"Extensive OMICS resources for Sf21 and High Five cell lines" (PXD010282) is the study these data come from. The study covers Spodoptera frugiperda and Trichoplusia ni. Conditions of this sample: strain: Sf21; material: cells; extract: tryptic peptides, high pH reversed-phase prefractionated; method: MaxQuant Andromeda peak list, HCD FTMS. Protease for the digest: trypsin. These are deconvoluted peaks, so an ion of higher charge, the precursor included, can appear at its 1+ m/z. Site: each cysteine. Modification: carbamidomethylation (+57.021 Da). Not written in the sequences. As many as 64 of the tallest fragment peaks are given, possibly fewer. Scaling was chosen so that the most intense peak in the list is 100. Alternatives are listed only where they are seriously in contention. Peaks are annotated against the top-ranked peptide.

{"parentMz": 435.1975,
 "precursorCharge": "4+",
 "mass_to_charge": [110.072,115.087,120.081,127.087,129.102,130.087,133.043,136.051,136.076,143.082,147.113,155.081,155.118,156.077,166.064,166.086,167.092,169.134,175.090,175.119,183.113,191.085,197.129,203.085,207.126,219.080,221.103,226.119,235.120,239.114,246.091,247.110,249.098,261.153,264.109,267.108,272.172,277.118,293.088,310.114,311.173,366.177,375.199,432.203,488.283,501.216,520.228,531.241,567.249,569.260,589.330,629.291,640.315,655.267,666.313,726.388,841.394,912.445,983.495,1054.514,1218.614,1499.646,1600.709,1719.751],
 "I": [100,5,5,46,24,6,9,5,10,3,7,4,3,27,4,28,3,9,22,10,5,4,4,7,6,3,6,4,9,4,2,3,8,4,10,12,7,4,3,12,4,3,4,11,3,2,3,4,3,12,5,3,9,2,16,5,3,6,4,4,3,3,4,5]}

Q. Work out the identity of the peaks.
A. [(175.12, "y1+"), (272.17, "y2+"), (432.20, "y3+"), (569.26, "y4+"), (666.31, "y5+"), (1600.71, "y13+"), (239.11, "b2+"), (841.39, "b7+"), (221.10, "b2-H2O+"), (110.07, "Imm-H"), (133.04, "Imm-C(cam)"), (136.08, "Imm-Y")]

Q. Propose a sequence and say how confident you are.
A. HTGERPYACPHCPR
How sure: 0.99

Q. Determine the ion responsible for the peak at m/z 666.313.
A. m/z 666.313: y5+, the last 5 residues (PHCPR), charge 1+.

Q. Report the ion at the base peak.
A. m/z 110.072 corresponds to Imm-H, i.e. the immonium ion of histidine.

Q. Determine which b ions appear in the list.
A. b2 and b7.

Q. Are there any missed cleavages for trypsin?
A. No site was missed.